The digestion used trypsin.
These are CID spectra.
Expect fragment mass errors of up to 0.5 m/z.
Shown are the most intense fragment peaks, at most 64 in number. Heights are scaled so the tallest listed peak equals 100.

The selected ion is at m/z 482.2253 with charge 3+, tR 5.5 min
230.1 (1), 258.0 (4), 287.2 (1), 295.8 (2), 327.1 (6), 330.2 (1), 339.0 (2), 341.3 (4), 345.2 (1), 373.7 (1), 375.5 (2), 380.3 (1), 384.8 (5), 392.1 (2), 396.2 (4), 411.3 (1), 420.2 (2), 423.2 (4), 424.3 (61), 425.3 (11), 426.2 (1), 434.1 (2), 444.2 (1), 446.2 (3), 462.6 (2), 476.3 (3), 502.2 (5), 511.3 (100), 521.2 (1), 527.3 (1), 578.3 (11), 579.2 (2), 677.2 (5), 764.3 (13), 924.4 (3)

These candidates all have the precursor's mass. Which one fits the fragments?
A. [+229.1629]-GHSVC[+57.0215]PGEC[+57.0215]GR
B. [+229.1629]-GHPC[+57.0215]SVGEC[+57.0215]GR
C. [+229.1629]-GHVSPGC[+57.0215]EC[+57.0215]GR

(B)
Matched ions (b and y): 10 for A, 15 for B and 10 for C.

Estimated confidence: very strong
Fragment matches: 287.2 -> b1, 341.3 -> b4^2+, 384.8 -> b5^2+, 392.1 -> y3, 396.2 -> a2, 424.3 -> b2, 425.3 -> b2 13C, 476.3 -> parent-18^3+, 502.2 -> y9-18^2+, 511.3 -> y9^2+, 578.3 -> y5, 579.2 -> y5 13C, 677.2 -> y6, 764.3 -> y7